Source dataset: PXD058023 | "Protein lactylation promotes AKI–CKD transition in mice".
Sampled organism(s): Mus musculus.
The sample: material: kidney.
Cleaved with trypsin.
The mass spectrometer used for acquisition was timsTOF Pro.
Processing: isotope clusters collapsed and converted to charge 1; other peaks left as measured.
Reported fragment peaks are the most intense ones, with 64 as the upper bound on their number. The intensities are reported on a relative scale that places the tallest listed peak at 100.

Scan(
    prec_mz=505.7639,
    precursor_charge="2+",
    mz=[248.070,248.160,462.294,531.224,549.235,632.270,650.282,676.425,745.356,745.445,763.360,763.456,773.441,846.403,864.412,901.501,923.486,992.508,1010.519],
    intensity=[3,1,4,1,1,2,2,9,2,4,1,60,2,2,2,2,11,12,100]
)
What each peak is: y2 +TK at 248.160 | y4 +TI at 462.294 | y5 +K[+86.0368] at 676.425 | y6 +S at 763.456 | y7 +C[+57.0215] at 923.486 | b2 +SC[+57.0215] at 248.070 | b4 +SK[+86.0368] at 549.235 | b5 +T at 650.282 | b6 +I at 763.360 | b7 +T at 864.412 | y6-H2O at 745.445 | b4-H2O at 531.224 | b5-H2O at 632.270 | b6-H2O at 745.356 | b7-H2O at 846.403 | p at 1010.519
Peptide: SC[+57.0215]SK[+86.0368]TITK - strong
Mods: carbamidomethylation on C2 and hydroxyisobutyrylation on K4; Calculated monoisotopic mass: 1009.5114 Da; Precursor mass error: +1.8 ppm; Intensity explained: 93%; Bonds covered: 7 of 7; Precursor neutral mass: 1009.513 Da